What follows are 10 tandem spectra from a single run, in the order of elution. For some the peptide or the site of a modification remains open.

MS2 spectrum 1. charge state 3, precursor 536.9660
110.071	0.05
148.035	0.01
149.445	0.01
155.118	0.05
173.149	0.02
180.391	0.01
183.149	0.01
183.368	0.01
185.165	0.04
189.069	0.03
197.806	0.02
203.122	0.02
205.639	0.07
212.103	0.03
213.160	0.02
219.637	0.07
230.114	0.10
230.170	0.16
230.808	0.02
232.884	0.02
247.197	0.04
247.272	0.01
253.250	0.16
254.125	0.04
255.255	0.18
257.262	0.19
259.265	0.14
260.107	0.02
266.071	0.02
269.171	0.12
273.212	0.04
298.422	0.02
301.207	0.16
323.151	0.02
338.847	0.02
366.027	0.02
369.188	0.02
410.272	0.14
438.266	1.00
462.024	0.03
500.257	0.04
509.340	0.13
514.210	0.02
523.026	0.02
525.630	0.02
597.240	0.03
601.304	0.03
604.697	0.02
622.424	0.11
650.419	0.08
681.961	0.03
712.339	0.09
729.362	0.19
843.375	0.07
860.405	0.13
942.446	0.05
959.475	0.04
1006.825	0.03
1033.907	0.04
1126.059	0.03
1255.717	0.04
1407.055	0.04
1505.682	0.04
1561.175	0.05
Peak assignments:
b2 438.266
y7 729.362
b1 301.207
intact tag 230.170
a2 410.272
y8 860.405
a3 509.340
b3^2 269.171
a4 622.424
y2 230.114
y7-NH3 712.339
b4 650.419
b2^2 219.637
y8-NH3 843.375
immonium H 110.071
y9-NH3 942.446
a1 273.212
y4 500.257
int VI-CO 185.165
y9 959.475
y5 601.304
y2-H2O 212.103
int MG 189.069
int MGA 260.107
y3-NH3 369.188
int VI 213.160
Call: (+229.16)-AHVIVMGATNRPN
Assignment confidence: very strong
Mods: a TMT 6/10/11-plex tag on the N-terminus | Precursor neutral mass: 1607.876 Da | Residues the ladder does not order: G7-A8, N10-R11, P12-N13

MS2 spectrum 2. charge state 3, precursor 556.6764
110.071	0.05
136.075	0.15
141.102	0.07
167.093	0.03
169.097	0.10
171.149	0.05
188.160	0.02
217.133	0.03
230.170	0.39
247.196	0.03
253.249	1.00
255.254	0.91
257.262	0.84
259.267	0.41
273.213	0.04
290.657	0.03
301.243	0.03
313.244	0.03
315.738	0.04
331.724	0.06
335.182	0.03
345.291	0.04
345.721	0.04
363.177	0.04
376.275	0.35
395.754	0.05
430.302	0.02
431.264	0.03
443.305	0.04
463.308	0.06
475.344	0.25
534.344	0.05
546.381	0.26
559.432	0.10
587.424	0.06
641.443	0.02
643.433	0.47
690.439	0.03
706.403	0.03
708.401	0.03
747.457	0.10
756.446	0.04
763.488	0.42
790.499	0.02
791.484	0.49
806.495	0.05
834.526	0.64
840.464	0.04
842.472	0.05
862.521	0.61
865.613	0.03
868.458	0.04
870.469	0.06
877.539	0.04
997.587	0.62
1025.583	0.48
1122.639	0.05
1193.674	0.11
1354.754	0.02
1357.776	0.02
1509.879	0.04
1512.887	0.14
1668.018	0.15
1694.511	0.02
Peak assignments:
a4 834.526
a5 997.587
b4 862.521
b3 791.484
b5 1025.583
y4 643.433
a3 763.488
intact tag 230.170
y1 376.275
y3 546.381
y2 475.344
immonium Y 136.075
parent 1668.018
b7 1193.674
a1 559.432
b1 587.424
y5 806.495
b6 1122.639
b2^2 345.721
y6 877.539
b2 690.439
Call: [+229.1629]-K[+229.1629]CTAYPAVK[+229.1629]
Assignment confidence: strong
Precursor neutral mass: 1667.007 Da

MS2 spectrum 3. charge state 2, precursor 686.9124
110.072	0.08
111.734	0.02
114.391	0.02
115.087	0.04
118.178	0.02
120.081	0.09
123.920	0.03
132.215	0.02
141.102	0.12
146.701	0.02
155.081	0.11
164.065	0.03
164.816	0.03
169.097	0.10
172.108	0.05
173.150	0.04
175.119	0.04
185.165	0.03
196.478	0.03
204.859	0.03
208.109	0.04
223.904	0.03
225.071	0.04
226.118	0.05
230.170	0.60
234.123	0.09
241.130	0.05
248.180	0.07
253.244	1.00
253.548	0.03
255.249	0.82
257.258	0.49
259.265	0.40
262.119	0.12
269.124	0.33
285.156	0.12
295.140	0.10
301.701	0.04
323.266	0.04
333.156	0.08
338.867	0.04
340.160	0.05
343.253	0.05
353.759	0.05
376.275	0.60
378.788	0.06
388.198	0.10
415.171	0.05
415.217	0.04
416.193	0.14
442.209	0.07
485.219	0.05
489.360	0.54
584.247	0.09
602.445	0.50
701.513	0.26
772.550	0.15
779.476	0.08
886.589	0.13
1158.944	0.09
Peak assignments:
y1 376.275
intact tag 230.170
y2 489.360
y3 602.445
int PGN 269.124
y4 701.513
y5 772.550
int PGNF 416.193
y6 886.589
a2 141.102
int NAV 285.156
b2 169.097
b6-NH3 584.247
immonium F 120.081
int FNA 333.156
b3 226.118
b4 340.160
b3-H2O 208.109
Call: APGNFNAVILK(+229.16)
Assignment confidence: very strong
Mods: a TMT 6/10/11-plex tag on K11 | Precursor neutral mass: 1371.810 Da | Residues the ladder does not order: A1-P2

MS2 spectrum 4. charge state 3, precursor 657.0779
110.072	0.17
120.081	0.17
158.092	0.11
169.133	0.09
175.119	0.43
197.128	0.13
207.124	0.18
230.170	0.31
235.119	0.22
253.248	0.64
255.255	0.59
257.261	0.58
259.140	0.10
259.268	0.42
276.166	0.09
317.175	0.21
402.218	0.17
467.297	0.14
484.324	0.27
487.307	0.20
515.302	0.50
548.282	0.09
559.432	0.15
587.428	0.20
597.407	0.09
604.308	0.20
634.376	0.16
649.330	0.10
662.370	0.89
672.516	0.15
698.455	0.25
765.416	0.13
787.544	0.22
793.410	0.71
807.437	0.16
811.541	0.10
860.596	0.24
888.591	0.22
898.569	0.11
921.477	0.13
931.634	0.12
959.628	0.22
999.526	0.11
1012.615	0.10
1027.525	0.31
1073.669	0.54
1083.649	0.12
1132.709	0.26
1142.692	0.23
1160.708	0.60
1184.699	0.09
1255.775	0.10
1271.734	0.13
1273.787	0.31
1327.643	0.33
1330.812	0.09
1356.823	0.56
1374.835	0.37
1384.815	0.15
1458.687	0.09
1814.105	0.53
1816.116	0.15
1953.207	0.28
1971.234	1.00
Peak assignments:
y1 175.119
intact tag 230.170
y4 484.324
y6 698.455
y4-NH3 467.297
y10 1083.649
y8 898.569
y1-NH3 158.092
y9 1012.615
y7 811.541
y11 1184.699
y5 597.407
Call: (+229.16)-AGRIRTANSLTLPVLR as its M+2 isotope
Assignment confidence: strong
Mods: a TMT 6/10/11-plex tag on the N-terminus | Precursor neutral mass: 1968.212 Da (M+2 peak) | Residues the ladder does not order: A1-R5, P13-L15

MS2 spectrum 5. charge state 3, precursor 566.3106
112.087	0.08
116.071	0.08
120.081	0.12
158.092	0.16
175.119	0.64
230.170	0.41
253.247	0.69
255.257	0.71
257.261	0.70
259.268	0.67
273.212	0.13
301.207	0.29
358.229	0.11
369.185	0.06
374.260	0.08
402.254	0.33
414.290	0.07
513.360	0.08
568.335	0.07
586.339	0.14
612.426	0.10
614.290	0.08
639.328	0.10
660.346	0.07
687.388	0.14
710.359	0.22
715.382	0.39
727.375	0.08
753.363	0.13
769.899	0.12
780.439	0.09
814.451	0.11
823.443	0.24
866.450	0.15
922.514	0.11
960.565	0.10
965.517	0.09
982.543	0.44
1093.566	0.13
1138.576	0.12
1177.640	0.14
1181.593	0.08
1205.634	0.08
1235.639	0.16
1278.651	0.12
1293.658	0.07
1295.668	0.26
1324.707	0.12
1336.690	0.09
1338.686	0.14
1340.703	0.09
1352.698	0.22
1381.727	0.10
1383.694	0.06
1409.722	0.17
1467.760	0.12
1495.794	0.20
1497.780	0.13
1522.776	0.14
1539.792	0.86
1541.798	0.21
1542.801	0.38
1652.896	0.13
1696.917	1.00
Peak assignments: -
Call: unidentified
Precursor neutral mass: 1695.910 Da

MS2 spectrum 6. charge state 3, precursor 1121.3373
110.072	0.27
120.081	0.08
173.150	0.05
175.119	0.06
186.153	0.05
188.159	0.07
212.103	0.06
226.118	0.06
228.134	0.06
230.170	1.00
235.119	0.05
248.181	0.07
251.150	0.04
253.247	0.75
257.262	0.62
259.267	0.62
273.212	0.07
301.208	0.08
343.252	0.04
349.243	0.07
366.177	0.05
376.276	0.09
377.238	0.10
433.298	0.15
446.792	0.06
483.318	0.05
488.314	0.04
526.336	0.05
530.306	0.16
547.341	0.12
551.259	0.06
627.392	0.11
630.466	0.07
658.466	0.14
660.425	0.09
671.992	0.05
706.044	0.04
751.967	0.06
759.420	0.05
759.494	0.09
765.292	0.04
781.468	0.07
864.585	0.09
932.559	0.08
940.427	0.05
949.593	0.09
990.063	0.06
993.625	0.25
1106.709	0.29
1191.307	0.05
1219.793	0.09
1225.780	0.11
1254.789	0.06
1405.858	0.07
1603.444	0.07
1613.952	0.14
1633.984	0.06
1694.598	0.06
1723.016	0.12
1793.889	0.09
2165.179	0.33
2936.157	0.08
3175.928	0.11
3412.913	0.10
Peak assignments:
intact tag 230.170
b15 2165.179
b6 1106.709
immonium H 110.072
b5 993.625
y2 433.298
b2 658.466
y3 547.341
b7^2 627.392
y1 376.276
y4 660.425
y5 759.494
immonium F 120.081
b1 301.208
a1 273.212
a2 630.466
b13^2 990.063
y13 1633.984
b4^2 446.792
b5-H2O^2 488.314
Call: (+229.16)-AK(+229.16)PHTIFLPQHIDADLILVVLNGK(+229.16) + a sodium ion in place of a proton (+21.982 Da) (site open)
Assignment confidence: strong
Precursor neutral mass: 3360.990 Da

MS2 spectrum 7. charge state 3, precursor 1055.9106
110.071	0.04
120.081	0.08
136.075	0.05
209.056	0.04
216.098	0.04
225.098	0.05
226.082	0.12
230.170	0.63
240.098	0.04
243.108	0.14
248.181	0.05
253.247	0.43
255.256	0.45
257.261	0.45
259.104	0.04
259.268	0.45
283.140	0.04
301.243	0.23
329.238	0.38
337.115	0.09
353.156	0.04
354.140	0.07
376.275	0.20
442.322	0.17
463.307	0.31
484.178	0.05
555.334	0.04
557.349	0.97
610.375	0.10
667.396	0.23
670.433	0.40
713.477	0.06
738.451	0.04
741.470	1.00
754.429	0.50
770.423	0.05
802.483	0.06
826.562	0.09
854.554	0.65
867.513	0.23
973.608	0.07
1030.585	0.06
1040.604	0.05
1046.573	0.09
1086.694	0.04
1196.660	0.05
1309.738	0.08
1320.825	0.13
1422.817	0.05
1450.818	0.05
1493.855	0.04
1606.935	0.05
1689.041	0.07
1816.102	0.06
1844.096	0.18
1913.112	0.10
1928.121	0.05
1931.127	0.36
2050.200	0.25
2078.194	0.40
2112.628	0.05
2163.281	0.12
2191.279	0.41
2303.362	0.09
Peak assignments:
b5 741.470
b3 557.349
b6 854.554
intact tag 230.170
b18 2191.279
b4 670.433
b17 2078.194
b1 329.238
b16 1931.127
a17 2050.200
a1 301.243
b15 1844.096
b2 442.322
int NQ 243.108
b10 1320.825
a18 2163.281
b16-H2O 1913.112
a6 826.562
immonium F 120.081
a15 1816.102
a5 713.477
int SGN 259.104
y2-H2O 216.098
int PGQ 283.140
Call: (+229.16)-VLDLAIPVNRPGQIQSFLLSGNQNQQS
Assignment confidence: weak
Close rivals: (+229.16)-VLDLAIPVNRPGQLQSFLLSGNQNQQS, weak
I/L variants: identical fragment masses.
Precursor neutral mass: 3164.710 Da

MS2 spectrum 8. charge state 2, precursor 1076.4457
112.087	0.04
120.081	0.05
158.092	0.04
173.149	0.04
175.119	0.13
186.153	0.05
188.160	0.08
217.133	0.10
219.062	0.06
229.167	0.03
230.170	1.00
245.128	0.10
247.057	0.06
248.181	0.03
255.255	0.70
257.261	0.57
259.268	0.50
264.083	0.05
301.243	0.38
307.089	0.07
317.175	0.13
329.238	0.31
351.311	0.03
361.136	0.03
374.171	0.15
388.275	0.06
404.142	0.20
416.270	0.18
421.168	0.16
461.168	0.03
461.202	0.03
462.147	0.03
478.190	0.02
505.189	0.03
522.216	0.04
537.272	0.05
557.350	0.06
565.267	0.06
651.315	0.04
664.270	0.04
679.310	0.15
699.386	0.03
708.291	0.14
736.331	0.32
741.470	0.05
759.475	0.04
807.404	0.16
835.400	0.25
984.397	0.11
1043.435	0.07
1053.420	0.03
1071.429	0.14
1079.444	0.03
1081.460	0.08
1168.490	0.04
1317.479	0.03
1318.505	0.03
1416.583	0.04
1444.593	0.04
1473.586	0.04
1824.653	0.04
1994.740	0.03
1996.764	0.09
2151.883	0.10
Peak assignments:
intact tag 230.170
a1 301.243
b5 736.331
b1 329.238
b6 835.400
y3-NH3 404.142
b2 416.270
y3 421.168
a6 807.404
int PFE 374.171
b4 679.310
b8 1071.429
y5 708.291
y1 175.119
b7 984.397
parent 2151.883
int PF 245.128
int PF-CO 217.133
y8 1081.460
y2-NH3 307.089
a8 1043.435
b3 565.267
int PC[+45.9877] 247.057
int PC[+45.9877]-CO 219.062
a2 388.275
a3 537.272
immonium F 120.081
b9 1168.490
a4 651.315
y12 1473.586
y4 522.216
immonium R-NH3 112.087
y1-NH3 158.092
b11 1444.593
y4-NH3 505.189
y10 1317.479
b8-H2O 1053.420
int SPFE 461.202
Call: [+229.1629]-VSC[+45.9877]NGVC[+45.9877]SPFEWTPC[+45.9877]R
Assignment confidence: strong
Precursor neutral mass: 2150.877 Da

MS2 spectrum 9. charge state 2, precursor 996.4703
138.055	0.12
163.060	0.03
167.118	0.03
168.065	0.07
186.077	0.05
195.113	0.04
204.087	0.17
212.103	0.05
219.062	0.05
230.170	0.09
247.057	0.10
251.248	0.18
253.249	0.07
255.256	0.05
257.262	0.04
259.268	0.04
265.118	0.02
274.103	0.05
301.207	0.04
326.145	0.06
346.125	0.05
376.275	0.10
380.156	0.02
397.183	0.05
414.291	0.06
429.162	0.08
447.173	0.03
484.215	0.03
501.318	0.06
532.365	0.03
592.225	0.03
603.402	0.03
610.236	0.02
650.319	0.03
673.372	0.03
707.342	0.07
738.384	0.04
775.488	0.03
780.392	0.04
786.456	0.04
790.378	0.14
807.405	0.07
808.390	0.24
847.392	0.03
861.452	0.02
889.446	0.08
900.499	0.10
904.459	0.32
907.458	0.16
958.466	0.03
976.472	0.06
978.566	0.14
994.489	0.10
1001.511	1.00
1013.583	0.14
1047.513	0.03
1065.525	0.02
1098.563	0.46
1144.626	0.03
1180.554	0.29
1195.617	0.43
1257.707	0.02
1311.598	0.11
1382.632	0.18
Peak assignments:
b10 1180.554
b6 808.390
b7 907.458
b6-H2O 790.378
b8 994.489
intact tag 230.170
b7-H2O 889.446
b5 707.342
b3 501.318
b8-H2O 976.472
b2 414.291
int SAD 274.103
int PC[+45.9877]V 346.125
b1 301.207
a6 780.392
b4 650.319
b9-H2O 1047.513
int PC[+45.9877]VT 447.173
b9 1065.525
y2-H2O 265.118
y5-H2O 610.236
Call: [+229.1629]-ALSC[+45.9877]GTVSADLAPC[+45.9877]VTY
Assignment confidence: strong
Precursor neutral mass: 1990.926 Da

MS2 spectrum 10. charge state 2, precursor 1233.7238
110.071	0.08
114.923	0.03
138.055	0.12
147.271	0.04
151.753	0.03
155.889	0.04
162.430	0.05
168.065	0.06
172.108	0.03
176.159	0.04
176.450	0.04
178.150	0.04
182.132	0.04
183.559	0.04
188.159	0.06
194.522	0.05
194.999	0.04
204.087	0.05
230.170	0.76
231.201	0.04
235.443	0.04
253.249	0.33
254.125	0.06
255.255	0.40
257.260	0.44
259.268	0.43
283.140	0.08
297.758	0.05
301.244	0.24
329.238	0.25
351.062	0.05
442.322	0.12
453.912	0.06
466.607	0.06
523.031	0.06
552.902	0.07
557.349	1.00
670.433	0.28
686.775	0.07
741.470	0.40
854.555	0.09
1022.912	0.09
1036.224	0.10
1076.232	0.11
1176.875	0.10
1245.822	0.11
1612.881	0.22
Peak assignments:
b3 557.349
intact tag 230.170
b5 741.470
b4 670.433
b1 329.238
a1 301.244
y15 1612.881
b2 442.322
b6 854.555
int PGQ 283.140
Call: (+229.16)-VLDLAIPVNRPGQLQSFLLSG
Assignment confidence: weak
Close rivals: (+229.16)-VLDLAIPVNRPGQIQSFLLSG, weak
I/L variants: identical fragment masses.
Precursor neutral mass: 2465.433 Da

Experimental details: In terms of species, the sample is from Lathyrus oleraceus subsp. oleraceus. Cleavage enzyme: trypsin. The peptides were measured on Q Exactive.